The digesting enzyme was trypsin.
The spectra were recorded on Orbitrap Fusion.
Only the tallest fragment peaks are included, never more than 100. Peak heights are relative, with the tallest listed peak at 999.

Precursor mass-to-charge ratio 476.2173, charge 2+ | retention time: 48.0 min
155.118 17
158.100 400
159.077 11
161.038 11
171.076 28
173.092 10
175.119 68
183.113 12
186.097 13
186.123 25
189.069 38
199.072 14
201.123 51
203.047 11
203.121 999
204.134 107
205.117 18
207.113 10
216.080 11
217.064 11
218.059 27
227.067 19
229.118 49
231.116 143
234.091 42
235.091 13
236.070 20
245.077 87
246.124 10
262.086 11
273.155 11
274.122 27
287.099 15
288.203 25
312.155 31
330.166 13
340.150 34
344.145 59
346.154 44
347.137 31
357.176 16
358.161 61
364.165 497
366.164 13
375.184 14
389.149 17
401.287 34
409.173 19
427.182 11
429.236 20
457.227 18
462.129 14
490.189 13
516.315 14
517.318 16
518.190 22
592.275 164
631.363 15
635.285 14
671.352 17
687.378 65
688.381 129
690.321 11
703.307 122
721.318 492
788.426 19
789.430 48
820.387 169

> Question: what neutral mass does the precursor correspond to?
From (m/z − 1.00728) × 2 we get 950.420 Da.

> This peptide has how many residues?
8 residues.

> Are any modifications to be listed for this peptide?
Yes. Reportable: carbamidomethylation on C6.

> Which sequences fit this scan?
MVEDIC(cam)GK
Est. probability: 0.99

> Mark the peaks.
186.123 (y2-H2O); 201.123 (int. VE-CO); 203.121 (a2); 204.134 (y2); 218.059 (int. C(cam)G); 227.067 (int. ED-H2O); 229.118 (int. VE); 231.116 (b2); 245.077 (int. ED); 274.122 (int. IC(cam)); 340.150 (int. EDI-H2O); 344.145 (int. VED); 346.154 (y3-H2O); 347.137 (y3-NH3); 358.161 (int. EDI); 364.165 (y3); 389.149 (int. DIC(cam)); 457.227 (int. VEDI); 518.190 (int. EDIC(cam)); 592.275 (y5); 703.307 (y6-H2O); 721.318 (y6); 820.387 (y7)
Likely also present: C(cam)TGNDLIR/2 at m/z 474.73, with 175.119 (y1); 262.086 (b2); 288.203 (y2); 401.287 (y3); 516.315 (y4); 687.378 (y6); 788.426 (y7)